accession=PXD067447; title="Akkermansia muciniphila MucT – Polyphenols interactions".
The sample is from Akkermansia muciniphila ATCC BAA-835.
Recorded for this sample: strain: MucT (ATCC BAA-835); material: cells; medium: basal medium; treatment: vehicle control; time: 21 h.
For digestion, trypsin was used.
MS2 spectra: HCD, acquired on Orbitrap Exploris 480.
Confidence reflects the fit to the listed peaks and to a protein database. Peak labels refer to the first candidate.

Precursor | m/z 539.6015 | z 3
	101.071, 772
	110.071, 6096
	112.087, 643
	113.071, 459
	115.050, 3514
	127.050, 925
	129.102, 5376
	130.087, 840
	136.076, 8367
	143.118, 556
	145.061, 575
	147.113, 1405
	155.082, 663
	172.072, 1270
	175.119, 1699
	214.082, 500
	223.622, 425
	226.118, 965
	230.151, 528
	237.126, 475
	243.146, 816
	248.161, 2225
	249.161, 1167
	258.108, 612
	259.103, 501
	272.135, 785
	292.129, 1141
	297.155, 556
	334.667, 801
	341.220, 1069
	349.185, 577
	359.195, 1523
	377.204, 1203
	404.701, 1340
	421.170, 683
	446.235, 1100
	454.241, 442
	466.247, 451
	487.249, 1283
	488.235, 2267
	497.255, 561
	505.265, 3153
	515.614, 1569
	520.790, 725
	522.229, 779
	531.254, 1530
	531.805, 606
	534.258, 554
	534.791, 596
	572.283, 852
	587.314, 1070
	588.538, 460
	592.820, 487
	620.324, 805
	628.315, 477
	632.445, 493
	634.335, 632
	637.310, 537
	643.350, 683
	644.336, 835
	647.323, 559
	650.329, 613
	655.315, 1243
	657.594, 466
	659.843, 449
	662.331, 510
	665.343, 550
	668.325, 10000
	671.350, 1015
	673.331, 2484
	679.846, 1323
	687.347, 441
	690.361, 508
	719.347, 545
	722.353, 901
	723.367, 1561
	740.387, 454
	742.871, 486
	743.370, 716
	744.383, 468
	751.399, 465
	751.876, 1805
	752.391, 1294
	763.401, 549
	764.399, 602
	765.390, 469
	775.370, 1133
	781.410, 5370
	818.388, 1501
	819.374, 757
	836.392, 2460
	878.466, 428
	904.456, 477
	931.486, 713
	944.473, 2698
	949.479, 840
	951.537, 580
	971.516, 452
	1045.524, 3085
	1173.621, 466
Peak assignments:
  147.113 y1 +K
  248.161 y2 +T
  377.204 y3 +E
  505.265 y4 +Q
  668.325 y5 +Y
  334.667 y5 2+
  781.410 y6 +L
  944.473 y7 +Y
  1045.524 y8 +T
  1173.621 y9 +K
  587.314 y9 2+
  644.336 y10 2+ +N
  679.846 y11 2+ +A
  723.367 y12 2+ +S
  751.876 y13 2+ +G
  115.050 b2 +GG
  172.072 b3 +G
  259.103 b4 +S
  572.283 b7 +ANK
  673.331 b8 +T
  836.392 b9 +Y
  949.479 b10 +L
  129.102 y1-H2O
  130.087 y1-NH3
  230.151 y2-H2O
  359.195 y3-H2O
  487.249 y4-H2O
  488.235 y4-NH3
  763.401 y6-H2O
  742.871 y13-H2O 2+
  743.370 y13-NH3 2+
  655.315 b8-H2O
  818.388 b9-H2O
  819.374 b9-NH3
  127.050 internal GS-H2O
  145.061 internal GS
  243.146 internal NK
  258.108 internal QE
  292.129 internal YQ
  421.170 internal YQE
  534.258 internal LYQE
  101.071 imm Q
  136.076 imm Y
Candidates, best first:
1. GGGSANKTYLYQETK | confident
Monoisotopic mass: 1615.7842 Da | Mass error: -0.9 ppm | Explained intensity: 64% | Protein match: Fumarate hydratase class I (Amuc_2144, B2UPS4) | Position in protein: 186-200 | Species: Akkermansia muciniphila | Neutral mass: 1615.783 Da